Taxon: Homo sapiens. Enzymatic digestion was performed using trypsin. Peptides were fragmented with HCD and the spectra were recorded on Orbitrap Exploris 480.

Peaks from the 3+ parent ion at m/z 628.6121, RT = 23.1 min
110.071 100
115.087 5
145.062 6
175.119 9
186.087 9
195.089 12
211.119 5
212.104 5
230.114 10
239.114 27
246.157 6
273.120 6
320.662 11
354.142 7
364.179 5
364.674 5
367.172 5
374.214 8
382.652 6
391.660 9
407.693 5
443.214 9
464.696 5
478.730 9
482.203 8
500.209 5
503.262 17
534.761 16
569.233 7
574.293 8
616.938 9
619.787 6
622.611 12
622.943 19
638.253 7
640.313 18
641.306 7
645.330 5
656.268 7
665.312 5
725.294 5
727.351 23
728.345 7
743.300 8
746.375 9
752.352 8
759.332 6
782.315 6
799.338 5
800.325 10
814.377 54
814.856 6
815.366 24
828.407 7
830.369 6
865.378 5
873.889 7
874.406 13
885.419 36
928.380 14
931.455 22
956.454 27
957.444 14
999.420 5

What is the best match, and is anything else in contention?
1) HTQN[Deamidated]SSSGQAASSHEQAR, 95%

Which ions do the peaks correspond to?
175.119 [y1]; 246.157 [y2]; 374.214 [y3]; 503.262 [y4]; 640.313 [y5]; 320.662 [y5 2+]; 727.351 [y6]; 364.179 [y6 2+]; 814.377 [y7]; 407.693 [y7 2+]; 885.419 [y8]; 443.214 [y8 2+]; 956.454 [y9]; 478.730 [y9 2+]; 759.332 [y15 2+]; 873.889 [y17 2+]; 239.114 [b2]; 367.172 [b3]; 482.203 [b4]; 569.233 [b5]; 656.268 [b6]; 743.300 [b7]; 800.325 [b8]; 928.380 [b9]; 464.696 [b9 2+]; 999.420 [b10]; 500.209 [b10 2+]; 814.856 [y16-NH3 2+]; 865.378 [y17-NH3 2+]; 638.253 [b6-H2O]; 725.294 [b7-H2O]; 782.315 [b8-H2O]; 391.660 [b8-H2O 2+]; 211.119 [a2]; 622.611 [precursor-H2O 3+]; 622.943 [precursor-NH3 3+]; 145.062 [int(SG)]; 186.087 [int(GQ)]; 212.104 [int(TQ-H2O)]; 230.114 [int(TQ)]; 273.120 [int(SGQ)]; 354.142 [int(SHE)]; 110.071 [Imm-H]